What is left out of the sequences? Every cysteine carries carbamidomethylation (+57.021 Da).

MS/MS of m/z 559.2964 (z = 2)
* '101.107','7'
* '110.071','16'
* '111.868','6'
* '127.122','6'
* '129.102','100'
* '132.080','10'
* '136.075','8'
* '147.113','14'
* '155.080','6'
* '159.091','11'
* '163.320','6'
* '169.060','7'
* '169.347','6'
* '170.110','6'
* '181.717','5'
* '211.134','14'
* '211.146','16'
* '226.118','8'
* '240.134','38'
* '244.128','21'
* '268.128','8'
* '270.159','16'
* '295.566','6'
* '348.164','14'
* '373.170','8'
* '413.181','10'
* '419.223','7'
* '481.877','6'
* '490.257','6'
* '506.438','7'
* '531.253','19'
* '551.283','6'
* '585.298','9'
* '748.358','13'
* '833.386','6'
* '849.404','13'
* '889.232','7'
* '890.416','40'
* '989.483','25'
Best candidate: KVGDDIANGTK - very high
Precursor mass error: +0.7 ppm
Share of listed intensity explained: 41%
Backbone bonds with an ion: 6 of 10
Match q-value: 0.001
From protein: Large ribosomal subunit protein uL11 (LOC116308597, A0A6P8J5F6)
Neutral mass: 1116.578 Da
Peak annotations: 147.11 y1 | 419.22 y4 | 490.26 y5 | 833.39 y8 | 890.42 y9 | 989.48 y10 | 129.10 y1-H2O | 211.15 b2-NH3 | 101.11 a1

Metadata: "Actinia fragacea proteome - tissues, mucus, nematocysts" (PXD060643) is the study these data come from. organism=Actinia fragacea. Sample conditions: material: nematocysts; extract: SDT buffer protein extract, trypsin digest. For digestion, trypsin was used. Instrument for these spectra: Q Exactive HF.